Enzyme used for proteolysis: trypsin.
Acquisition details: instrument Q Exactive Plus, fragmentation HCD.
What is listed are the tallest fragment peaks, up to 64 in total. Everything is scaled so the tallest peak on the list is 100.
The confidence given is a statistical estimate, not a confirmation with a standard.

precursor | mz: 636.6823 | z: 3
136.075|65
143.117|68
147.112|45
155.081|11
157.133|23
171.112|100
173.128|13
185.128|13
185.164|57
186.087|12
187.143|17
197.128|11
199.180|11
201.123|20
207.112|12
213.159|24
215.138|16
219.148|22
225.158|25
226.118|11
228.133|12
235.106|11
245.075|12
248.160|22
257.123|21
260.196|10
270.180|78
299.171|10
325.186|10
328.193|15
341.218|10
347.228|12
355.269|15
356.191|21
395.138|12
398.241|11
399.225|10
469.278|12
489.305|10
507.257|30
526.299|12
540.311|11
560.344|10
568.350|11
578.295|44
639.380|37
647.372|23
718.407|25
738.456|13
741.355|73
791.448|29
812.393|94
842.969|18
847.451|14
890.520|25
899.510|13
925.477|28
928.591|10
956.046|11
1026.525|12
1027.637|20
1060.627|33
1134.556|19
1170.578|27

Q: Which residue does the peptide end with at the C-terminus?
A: Lysine (K)

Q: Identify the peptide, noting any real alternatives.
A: VAVIGAGAVGSTLAYAC(cam)VTK 0.99

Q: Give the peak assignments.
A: 136.075 imm Y | 143.117 a2 | 147.112 y1 | 157.133 int(LA-CO) | 171.112 b2 | 173.128 int(VT-CO) | 185.128 int(LA) | 185.164 int(VI-CO) | 186.087 int(GAG) | 187.143 int(TL-CO) | 197.128 int(TL-H2O) | 201.123 int(VT) | 207.112 int(AY-CO) | 213.159 int(VI) | 215.138 int(TL) | 228.133 int(GAV) | 235.106 int(AY) | 248.160 y2 | 257.123 int(GAGA) | 270.180 b3 | 299.171 int(IGAG) | 341.218 int(AVIG) | 347.228 y3 | 395.138 int(YAC(cam)) | 507.257 y4 | 578.295 y5 | 639.380 b8 | 741.355 y6 | 812.393 y7 | 925.477 y8 | 1026.525 y9 | 1170.578 y11